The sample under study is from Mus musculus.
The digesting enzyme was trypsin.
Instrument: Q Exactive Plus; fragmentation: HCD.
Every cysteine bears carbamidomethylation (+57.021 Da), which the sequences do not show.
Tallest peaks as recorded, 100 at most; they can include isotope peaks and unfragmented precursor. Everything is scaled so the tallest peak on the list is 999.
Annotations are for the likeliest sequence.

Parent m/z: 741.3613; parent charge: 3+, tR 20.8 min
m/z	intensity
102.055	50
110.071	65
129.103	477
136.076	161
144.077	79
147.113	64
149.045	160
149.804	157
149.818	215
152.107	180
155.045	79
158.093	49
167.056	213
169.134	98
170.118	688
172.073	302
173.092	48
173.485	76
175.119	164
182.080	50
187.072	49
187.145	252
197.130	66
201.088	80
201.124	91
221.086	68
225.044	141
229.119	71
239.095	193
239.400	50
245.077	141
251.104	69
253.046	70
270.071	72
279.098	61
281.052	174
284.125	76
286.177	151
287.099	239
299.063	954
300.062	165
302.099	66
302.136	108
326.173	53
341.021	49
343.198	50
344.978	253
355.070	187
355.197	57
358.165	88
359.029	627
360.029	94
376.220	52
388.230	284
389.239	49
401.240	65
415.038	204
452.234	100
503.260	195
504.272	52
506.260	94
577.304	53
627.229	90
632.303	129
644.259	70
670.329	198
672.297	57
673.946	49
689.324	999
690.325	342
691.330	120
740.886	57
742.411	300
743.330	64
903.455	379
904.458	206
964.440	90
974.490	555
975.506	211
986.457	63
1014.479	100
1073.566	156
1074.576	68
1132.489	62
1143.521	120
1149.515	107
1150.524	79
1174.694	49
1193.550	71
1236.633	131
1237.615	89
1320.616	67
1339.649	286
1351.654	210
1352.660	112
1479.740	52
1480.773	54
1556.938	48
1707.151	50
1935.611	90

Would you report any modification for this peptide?
Yes, the following: hydroxyisobutyrylation on K13.

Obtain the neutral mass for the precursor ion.
The expression (m/z − 1.00728) × 3 evaluates to 2221.062 Da.

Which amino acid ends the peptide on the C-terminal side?
Arginine (R)

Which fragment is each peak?
175.119: y1
388.230: y3
503.260: y4
632.303: y5
689.324: y6
903.455: y7
452.234: y7^2+
974.490: y8
1073.566: y9
1236.633: y10
1351.654: y11
1479.740: y12
172.073: b2
287.099: b3
644.259: b6
743.330: b7
986.457: b9
1149.515: b10
158.093: y1-NH3
672.297: y6-NH3
155.045: b2-NH3
270.071: b3-NH3
627.229: b6-NH3
1132.489: b10-NH3
144.077: a2
302.099: int GED
343.198: int VKD
358.165: int LDE
506.260: int VKDY
102.055: immonium E
136.076: immonium Y
690.325: y6 isotope
691.330: y6 2nd isotope
904.458: y7 isotope
1074.576: y9 isotope
1150.524: b10 isotope
1352.660: y11 isotope

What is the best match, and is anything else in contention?
NGDLDEVKDYVAK(+86.04)GEDVNR (probable, 90%)

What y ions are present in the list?
y1, y3, y4, y5, y6, y7, y8, y9, y10, y11 and y12.